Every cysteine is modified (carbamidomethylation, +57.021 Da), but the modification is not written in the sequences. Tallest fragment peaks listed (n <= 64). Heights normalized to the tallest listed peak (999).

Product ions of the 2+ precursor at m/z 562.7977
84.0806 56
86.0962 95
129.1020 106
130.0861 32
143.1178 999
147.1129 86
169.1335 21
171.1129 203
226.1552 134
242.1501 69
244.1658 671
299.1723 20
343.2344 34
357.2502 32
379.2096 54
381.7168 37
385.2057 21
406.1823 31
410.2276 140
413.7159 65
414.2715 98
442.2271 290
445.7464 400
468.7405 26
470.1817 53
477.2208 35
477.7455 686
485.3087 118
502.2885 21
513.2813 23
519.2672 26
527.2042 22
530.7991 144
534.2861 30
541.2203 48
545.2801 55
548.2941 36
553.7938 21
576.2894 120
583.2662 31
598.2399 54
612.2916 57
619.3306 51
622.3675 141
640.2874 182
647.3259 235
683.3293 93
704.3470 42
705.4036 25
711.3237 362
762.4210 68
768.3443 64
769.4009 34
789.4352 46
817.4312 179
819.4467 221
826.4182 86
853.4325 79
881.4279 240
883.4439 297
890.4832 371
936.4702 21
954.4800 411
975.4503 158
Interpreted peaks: {"y1 +K": 147.1129, "y2 +P": 244.1658, "y3 +L": 357.2502, "y4 +G": 414.2715, "y5 +A": 485.3087, "y6 +H": 622.3675, "y7 +M(ox)": 769.4009, "y7^2": 385.2057, "y8 +G": 826.4182, "y8^2": 413.7159, "y9 +G": 883.4439, "y9^2": 442.2271, "y10 +A": 954.4800, "y10^2": 477.7455, "y11^2 +I": 534.2861, "b2 +GI": 171.1129, "b3 +A": 242.1501, "b4 +G": 299.1723, "b7 +GM(ox)H": 640.2874, "b8 +A": 711.3237, "b9 +G": 768.3443, "b10 +L": 881.4279, "y1-18": 129.1020, "y1-17": 130.0861, "y2-18": 226.1552, "y7-64": 705.4036, "y8-64": 762.4210, "y8-64^2": 381.7168, "y9-64": 819.4467, "y9-64^2": 410.2276, "y10-64": 890.4832, "y10-64^2": 445.7464, "y11-64^2": 502.2885, "b7-64": 576.2894, "b8-64": 647.3259, "b9-64": 704.3470, "b10-64": 817.4312, "a2": 143.1178, "a7": 612.2916, "a8": 683.3293, "a10": 853.4325, "prec-64^2": 530.7991, "prec-18^2": 553.7938, "int HAGL": 379.2096, "Imm-K-17": 84.0806, "Imm-L/I": 86.0962}
Peptide: GIAGGM(ox)HAGLPK
Probability correct: 99%
Alternatives: none
Calculated mass: 1123.5808 Da | Mass error: +0.0 ppm | Bond coverage: 11 of 11 | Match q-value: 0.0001 | Source protein: Large ribosomal subunit protein uL15c (RPL15, P31165) | Protein's organism: Pisum sativum | Precursor neutral mass: 1123.581 Da

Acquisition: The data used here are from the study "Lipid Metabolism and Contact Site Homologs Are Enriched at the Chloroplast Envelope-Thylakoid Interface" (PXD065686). Sample organism: Lathyrus oleraceus. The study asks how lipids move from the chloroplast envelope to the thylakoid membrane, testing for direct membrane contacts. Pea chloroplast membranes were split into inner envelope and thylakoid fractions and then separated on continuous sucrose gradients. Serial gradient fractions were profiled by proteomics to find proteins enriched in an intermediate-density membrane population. Sample conditions: material: chloroplast membrane fraction; extract: sucrose gradient membrane fraction, in-gel tryptic digest. Digested with trypsin. The instrument was Orbitrap Eclipse.